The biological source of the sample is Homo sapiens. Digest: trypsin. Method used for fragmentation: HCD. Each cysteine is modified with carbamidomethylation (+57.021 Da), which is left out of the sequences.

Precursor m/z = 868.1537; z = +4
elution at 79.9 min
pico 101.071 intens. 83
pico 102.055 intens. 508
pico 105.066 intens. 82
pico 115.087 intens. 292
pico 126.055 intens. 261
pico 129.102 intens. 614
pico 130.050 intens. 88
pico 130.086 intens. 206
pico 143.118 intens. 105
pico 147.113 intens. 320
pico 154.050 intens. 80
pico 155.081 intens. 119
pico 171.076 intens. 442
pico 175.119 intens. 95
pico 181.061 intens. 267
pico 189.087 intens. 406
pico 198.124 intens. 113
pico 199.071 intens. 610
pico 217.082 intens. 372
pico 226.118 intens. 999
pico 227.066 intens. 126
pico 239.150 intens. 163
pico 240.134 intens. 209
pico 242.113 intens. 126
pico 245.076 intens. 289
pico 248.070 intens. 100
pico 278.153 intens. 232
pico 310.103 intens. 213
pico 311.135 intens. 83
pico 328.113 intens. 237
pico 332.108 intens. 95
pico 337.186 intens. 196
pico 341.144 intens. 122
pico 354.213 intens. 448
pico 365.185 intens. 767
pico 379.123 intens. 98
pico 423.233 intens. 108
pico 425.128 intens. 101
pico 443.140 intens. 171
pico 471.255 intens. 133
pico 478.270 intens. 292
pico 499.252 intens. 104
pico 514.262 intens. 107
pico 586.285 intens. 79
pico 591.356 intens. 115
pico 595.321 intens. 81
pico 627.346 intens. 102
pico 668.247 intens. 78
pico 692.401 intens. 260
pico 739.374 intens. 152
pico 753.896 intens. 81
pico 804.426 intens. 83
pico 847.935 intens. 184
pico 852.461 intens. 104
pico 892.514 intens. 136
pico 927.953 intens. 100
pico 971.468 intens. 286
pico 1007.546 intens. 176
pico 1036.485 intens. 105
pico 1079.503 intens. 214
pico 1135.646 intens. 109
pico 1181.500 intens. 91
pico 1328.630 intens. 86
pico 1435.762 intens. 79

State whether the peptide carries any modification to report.
No, none to report.

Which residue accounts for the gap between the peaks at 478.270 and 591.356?
The observed gap, 113.086, agrees with the residue mass of leucine or isoleucine (L/I), 113.084.

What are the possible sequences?
ESEDPQKPGSSGLSESCSTANGEKDSITLISMK - 0.99

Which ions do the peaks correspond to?
- imm. Q, 101.071
- a1, 102.055
- y1-18, 129.102
- y1-17, 130.086
- y1, 147.113
- int. PG, 155.081
- a2, 189.087
- int. PQ-28, 198.124
- b2-18, 199.071
- b2, 217.082
- int. PQ, 226.118
- int. ED-18, 227.066
- int. PGS, 242.113
- int. ED, 245.076
- int. SC, 248.070
- y2, 278.153
- b3-18, 328.113
- int. SED, 332.108
- int. DPQ, 341.144
- int. PQK, 354.213
- y3, 365.185
- b4-18, 443.140
- y4, 478.270
- int. PGSSGL, 499.252
- y5, 591.356
- int. PQKPGS, 595.321
- b6-18, 668.247
- y6, 692.401
- y14^2, 753.896
- y15^2, 804.426
- y16^2, 847.935
- y8, 892.514
- y17^2, 927.953
- y18^2, 971.468
- y9, 1007.546
- y20^2, 1079.503
- y10, 1135.646
- b12-18, 1181.500
- y26^2, 1328.630
- y13, 1435.762

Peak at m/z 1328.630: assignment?
The m/z 1328.630 peak is y26^2, meaning the last 26 residues (PGSSGLSESCSTANGEKDSITLISMK), charge 2+.

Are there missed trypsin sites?
Missed cleavages: 1; C-terminal to K24.

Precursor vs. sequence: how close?
The error is -0.4 ppm, given a calculated m/z of 868.1541.